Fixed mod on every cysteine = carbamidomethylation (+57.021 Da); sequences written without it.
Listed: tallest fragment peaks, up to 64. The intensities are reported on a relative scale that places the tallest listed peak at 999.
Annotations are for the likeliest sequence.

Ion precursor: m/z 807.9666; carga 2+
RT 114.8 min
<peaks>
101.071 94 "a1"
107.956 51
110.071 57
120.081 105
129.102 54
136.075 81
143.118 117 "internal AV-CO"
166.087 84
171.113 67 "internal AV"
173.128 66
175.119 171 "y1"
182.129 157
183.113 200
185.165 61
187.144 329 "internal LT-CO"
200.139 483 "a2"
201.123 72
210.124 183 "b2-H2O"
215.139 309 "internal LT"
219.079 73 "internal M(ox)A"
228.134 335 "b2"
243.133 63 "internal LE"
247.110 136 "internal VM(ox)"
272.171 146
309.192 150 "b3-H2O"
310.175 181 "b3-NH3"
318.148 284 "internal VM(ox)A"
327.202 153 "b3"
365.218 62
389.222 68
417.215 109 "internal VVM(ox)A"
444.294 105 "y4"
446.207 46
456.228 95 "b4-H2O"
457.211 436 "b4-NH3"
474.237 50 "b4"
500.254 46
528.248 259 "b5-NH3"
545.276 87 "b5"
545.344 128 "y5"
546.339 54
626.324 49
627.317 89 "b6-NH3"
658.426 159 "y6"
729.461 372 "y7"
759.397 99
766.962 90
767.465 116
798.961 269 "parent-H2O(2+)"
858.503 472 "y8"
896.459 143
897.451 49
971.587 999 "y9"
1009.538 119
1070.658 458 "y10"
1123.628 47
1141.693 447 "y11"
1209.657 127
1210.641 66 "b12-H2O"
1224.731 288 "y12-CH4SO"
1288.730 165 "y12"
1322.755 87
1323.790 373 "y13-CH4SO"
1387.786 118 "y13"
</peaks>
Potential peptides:
  QVVM(ox)AVLEALTGVLR 99%
Mods: oxidation on M4; Explained intensity: 79%; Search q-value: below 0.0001; Protein: Importin-4 (IPO4, Q8TEX9); Residues: 766-780; Stretches of unproven order: Q1-V2, G12-L14

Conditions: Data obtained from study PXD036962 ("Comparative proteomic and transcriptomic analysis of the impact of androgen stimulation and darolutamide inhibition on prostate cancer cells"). Origin (species): Homo sapiens. Sample conditions: strain: VCaP; material: prostate cancer cell line. For digestion, trypsin was used. Instrument: Q Exactive Plus, HCD.